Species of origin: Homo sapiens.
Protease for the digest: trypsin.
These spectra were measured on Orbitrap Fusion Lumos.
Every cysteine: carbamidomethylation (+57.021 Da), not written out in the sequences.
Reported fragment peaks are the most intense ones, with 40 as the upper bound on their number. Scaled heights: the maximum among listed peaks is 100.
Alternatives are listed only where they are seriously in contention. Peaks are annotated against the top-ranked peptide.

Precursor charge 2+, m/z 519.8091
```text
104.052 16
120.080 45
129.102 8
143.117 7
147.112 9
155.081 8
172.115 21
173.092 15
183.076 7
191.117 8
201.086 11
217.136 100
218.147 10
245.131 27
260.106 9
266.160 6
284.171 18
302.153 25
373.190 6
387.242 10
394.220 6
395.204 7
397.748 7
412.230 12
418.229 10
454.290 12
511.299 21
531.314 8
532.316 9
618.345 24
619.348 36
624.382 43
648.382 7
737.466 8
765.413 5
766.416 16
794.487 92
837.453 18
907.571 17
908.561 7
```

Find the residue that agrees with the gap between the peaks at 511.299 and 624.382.
Observed difference: 113.083. Matching residue: leucine or isoleucine (L/I). Residue mass: 113.084.

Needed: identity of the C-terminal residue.
Lysine, written K.

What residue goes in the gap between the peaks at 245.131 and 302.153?
The spacing comes out at 57.022. That corresponds to glycine (G), residue mass 57.021.

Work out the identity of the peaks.
147.112 (y1 +K), 284.171 (y2 +H), 412.230 (y3 +Q), 511.299 (y4 +V), 624.382 (y5 +L), 737.466 (y6 +I), 794.487 (y7 +G), 397.748 (y7^2+), 907.571 (y8 +L), 454.290 (y8^2+), 245.131 (b2 +ML), 302.153 (b3 +G), 129.102 (y1-18), 266.160 (y2-18), 394.220 (y3-18), 395.204 (y3-17), 217.136 (a2), 104.052 (immonium M)

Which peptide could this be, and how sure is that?
MLGILVQHK (confidence 0.99)
Likely also present: EAAFSLAEAK, 2+, precursor 518.77. Ions: 201.086 (b2), 418.229 (y4), 531.314 (y5), 618.345 (y6), 765.413 (y7)